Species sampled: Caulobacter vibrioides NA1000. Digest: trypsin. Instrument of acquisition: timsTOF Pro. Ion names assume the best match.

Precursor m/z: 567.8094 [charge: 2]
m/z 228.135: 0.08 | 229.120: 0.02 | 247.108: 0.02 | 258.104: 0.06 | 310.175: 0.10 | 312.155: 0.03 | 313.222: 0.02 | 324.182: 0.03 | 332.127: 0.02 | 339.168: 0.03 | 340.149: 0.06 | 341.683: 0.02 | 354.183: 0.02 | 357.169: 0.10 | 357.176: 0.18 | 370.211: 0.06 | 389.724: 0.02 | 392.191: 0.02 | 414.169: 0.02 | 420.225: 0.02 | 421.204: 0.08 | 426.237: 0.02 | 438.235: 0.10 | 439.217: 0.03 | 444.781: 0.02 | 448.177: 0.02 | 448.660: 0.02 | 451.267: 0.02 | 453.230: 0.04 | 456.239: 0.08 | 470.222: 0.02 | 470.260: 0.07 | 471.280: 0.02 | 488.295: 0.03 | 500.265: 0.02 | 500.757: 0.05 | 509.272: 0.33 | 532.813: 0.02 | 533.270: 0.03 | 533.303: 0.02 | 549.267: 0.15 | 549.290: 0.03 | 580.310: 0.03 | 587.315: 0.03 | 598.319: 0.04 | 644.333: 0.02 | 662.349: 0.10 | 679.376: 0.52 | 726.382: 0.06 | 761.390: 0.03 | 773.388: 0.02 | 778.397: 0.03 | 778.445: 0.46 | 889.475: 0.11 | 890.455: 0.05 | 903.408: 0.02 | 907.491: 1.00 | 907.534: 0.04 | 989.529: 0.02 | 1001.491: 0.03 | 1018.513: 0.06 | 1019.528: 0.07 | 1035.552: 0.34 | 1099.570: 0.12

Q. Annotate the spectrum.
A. 310.175 -> y2 | 438.235 -> y3 | 679.376 -> y5 | 778.445 -> y6 | 389.724 -> y6^2 | 907.491 -> y7 | 1035.552 -> y8 | 228.135 -> b2 | 357.176 -> b3 | 456.239 -> b4 | 420.225 -> y3-H2O | 421.204 -> y3-NH3 | 549.267 -> y4-NH3 | 662.349 -> y5-NH3 | 889.475 -> y7-H2O | 890.455 -> y7-NH3 | 1018.513 -> y8-NH3 | 509.272 -> y8-H2O^2 | 339.168 -> b3-H2O | 340.149 -> b3-NH3 | 439.217 -> b4-NH3 | 229.120 -> EV internal | 370.211 -> LQQ internal | 470.260 -> QEVL internal | 533.270 -> LQQY internal

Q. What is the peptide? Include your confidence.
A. {"VQEVLQQYK": "near certain"}

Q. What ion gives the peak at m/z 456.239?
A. m/z 456.239 is b4: the first 4 residues (VQEV), charge 1+.